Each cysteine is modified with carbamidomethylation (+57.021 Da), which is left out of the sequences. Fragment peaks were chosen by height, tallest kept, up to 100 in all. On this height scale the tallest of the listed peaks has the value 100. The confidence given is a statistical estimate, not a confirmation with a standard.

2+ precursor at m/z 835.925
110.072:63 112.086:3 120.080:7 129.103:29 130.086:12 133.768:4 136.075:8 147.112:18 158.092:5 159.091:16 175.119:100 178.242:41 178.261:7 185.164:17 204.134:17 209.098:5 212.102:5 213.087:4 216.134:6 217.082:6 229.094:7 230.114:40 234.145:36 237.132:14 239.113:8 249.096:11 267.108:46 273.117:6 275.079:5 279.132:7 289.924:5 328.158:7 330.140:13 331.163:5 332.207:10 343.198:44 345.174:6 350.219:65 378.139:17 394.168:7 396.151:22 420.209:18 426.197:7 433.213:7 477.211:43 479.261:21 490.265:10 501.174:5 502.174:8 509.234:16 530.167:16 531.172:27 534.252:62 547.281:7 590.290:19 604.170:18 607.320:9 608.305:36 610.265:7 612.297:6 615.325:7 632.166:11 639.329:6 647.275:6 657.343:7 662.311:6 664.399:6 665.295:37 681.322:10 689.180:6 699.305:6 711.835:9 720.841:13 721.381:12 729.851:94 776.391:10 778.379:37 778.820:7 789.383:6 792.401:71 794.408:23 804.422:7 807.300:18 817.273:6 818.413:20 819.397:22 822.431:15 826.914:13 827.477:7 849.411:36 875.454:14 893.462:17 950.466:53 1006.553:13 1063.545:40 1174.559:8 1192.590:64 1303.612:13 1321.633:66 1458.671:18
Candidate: IVHEELTALMGGGESK - 99%
Chemical formula: C71H119N19O25S | Calculated mass: 1669.8345 Da | Explained intensity: 58% | Bond coverage: 12 of 15 | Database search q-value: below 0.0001 | Order not shown by the fragments: I1-V2, G13-E14
Marked peaks:
imm. H 110.072
y1-H2O+ 129.103
y1-NH3+ 130.086
y1+ 147.112
a2+ 185.164
y2-H2O+ 216.134
int(ES) 217.082
y2+ 234.145
int(VH) 237.132
int(HE-CO) 239.113
int(HE-H2O) 249.096
int(HE) 267.108
b3-H2O+ 332.207
y3-H2O+ 345.174
b3+ 350.219
int(HEE-H2O) 378.139
int(HEE) 396.151
y4+ 420.209
b4+ 479.261
int(HEEL) 509.234
y6+ 534.252
b5-H2O+ 590.290
b5+ 608.305
y7-H2O+ 647.275
y7+ 665.295
y14-H2O++ 720.841
b6+ 721.381
y14++ 729.851
y8+ 778.379
b7-H2O+ 804.422
b7+ 822.431
parent-H2O++ 826.914
y9+ 849.411
b8-H2O+ 875.454
b8+ 893.462
y10+ 950.466
b9+ 1006.553
y11+ 1063.545
y12+ 1192.590
y13-H2O+ 1303.612
y13+ 1321.633
y14+ 1458.671

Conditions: Species of origin: Moorella thermoacetica ATCC 39073. Conditions of this sample: strain: ATCC 39073. Digestion: trypsin. Setup: Orbitrap Fusion Lumos, HCD.